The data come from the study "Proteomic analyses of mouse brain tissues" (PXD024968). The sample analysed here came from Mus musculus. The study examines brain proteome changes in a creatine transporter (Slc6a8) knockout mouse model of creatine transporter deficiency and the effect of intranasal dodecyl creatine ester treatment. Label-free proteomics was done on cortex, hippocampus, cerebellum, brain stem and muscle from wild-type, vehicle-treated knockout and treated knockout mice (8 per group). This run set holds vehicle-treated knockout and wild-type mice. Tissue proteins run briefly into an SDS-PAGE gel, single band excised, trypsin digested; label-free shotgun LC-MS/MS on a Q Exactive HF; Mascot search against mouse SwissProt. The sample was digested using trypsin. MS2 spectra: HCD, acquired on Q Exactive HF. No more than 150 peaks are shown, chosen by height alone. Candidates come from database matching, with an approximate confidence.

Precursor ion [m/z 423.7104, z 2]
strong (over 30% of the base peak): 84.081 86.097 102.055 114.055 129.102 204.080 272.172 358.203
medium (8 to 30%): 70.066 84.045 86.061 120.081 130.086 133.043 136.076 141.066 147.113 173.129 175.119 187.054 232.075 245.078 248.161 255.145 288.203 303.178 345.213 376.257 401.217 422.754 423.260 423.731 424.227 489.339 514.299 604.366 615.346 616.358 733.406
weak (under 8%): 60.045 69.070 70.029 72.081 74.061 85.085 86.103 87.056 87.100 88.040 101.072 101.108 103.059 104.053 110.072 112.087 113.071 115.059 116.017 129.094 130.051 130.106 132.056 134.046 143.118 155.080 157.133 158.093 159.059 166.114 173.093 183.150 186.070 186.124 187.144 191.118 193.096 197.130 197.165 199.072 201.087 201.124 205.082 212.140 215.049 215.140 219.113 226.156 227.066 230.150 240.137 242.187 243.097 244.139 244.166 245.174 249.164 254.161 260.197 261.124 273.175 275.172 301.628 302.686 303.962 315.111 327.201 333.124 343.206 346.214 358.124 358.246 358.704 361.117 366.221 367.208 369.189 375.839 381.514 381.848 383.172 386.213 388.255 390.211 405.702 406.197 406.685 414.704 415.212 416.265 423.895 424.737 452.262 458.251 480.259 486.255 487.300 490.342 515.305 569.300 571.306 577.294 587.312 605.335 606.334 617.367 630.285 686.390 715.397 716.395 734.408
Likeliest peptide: C[Carbamidomethyl]ATLEPR
Certainty: firm
Theoretical neutral mass: 845.4065 Da
Precursor mass error: -0.3 ppm
Backbone bonds with an ion: 6 of 6
Protein: Protein unc-45 homolog B (Unc45b, Q8CGY6)
Protein positions: 103-109
Residues whose order the peaks leave open: none
Marked peaks: immonium L/I 86.097; y2 272.172; a2 204.080; immonium E 102.055; y5 615.346; a1 133.043; y1 175.119; b2 232.075; immonium P 70.066; y4 514.299; immonium E-H2O 84.045; y2-NH3 255.145; y3 401.217; prec-H2O^2+ 414.704; b3 333.124; immonium T 74.061; y2 M+1 273.175; immonium R-NH3 112.087; y1-NH3 158.093; y2-H2O 254.161; a2 M+1 205.082; y6 686.390; b3-H2O 315.111; immonium L/I M+1 87.100; y4 M+1 515.305; a1 M+1 134.046; immonium E M+1 103.059